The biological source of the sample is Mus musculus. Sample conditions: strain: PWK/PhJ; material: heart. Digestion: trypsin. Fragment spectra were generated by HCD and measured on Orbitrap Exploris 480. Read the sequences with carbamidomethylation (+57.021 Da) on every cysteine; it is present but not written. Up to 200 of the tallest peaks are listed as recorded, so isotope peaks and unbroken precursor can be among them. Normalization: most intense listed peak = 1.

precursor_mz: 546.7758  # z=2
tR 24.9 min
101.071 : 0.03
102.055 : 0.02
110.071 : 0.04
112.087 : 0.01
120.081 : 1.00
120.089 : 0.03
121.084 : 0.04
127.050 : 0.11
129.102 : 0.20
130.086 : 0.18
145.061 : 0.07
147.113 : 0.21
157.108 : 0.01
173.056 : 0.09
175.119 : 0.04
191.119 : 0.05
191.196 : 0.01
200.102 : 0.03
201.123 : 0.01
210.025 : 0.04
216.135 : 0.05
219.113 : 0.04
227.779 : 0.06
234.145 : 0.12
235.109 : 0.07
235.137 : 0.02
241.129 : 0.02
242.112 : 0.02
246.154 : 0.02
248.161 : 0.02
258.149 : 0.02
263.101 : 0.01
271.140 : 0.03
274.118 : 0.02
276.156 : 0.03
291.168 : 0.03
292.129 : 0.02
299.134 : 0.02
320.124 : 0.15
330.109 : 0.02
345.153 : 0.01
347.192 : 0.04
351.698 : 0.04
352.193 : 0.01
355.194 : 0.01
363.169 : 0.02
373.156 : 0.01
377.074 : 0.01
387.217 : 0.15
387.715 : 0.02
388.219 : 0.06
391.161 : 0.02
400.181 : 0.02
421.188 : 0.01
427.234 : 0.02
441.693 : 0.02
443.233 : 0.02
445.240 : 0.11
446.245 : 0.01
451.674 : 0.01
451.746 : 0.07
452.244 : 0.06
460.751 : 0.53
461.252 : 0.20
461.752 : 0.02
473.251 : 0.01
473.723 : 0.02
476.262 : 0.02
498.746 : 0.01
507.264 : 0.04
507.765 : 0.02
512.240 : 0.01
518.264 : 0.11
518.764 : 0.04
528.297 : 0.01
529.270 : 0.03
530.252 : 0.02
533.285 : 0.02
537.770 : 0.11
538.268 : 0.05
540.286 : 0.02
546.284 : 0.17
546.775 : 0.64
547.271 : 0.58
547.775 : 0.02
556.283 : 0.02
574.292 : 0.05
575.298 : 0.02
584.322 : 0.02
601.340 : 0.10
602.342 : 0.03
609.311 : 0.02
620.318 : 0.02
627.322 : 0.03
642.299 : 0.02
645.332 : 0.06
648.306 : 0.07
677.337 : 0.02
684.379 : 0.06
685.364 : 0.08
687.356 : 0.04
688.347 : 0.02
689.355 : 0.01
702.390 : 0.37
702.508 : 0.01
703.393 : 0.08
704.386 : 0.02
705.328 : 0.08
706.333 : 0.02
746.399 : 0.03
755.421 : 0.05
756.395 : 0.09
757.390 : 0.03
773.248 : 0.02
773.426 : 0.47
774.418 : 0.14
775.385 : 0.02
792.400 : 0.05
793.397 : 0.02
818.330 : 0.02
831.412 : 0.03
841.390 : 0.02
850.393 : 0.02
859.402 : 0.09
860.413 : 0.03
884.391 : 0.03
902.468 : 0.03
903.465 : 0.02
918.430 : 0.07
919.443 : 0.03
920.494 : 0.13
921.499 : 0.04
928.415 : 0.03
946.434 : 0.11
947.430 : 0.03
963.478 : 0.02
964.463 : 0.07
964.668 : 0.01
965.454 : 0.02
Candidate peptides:
#1 GDFATRGPGSK: near certain, 99%
Modified residues: none
Share of listed intensity explained: 70%
Cleavages seen: 10 of 10
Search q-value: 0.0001
Precursor neutral mass: 1091.537 Da
Order taken from the database: none
Identified fragments: 147.11 y1 | 234.15 y2 | 291.17 y3 | 445.24 y5 | 601.34 y6 | 702.39 y7 | 351.70 y7²⁺ | 773.43 y8 | 387.22 y8²⁺ | 920.49 y9 | 460.75 y9²⁺ | 518.26 y10²⁺ | 173.06 b2 | 320.12 b3 | 391.16 b4 | 648.31 b6 | 705.33 b7 | 859.40 b9 | 946.43 b10 | 473.72 b10²⁺ | 129.10 y1-H2O | 130.09 y1-NH3 | 216.14 y2-H2O | 427.23 y5-H2O | 684.38 y7-H2O | 685.36 y7-NH3 | 755.42 y8-H2O | 756.40 y8-NH3 | 451.75 y9-H2O²⁺ | 841.39 b9-H2O | 145.06 a2 | 292.13 a3 | 620.32 a6 | 677.34 a7 | 831.41 a9 | 537.77 prec-H2O²⁺ | 546.78 prec²⁺ | 191.12 internal FA-CO | 219.11 internal FA | 235.11 internal DF-CO | 242.11 internal PGS | 263.10 internal DF | 299.13 internal GPGS | 476.26 internal FATR | 112.09 imm. R-NH3 | 120.08 imm. F | 121.08 imm. F M+1 | 387.72 y8²⁺ M+1 | 446.25 y5 M+1 | 452.24 y9-H2O²⁺ M+1 | 461.25 y9²⁺ M+1 | 461.75 y9²⁺ M+2 | 518.76 y10²⁺ M+1 | 538.27 prec-H2O²⁺ M+1 | 602.34 y6 M+1 | 703.39 y7 M+1 | 706.33 b7 M+1 | 860.41 b9 M+1 | 921.50 y9 M+1 | 947.43 b10 M+1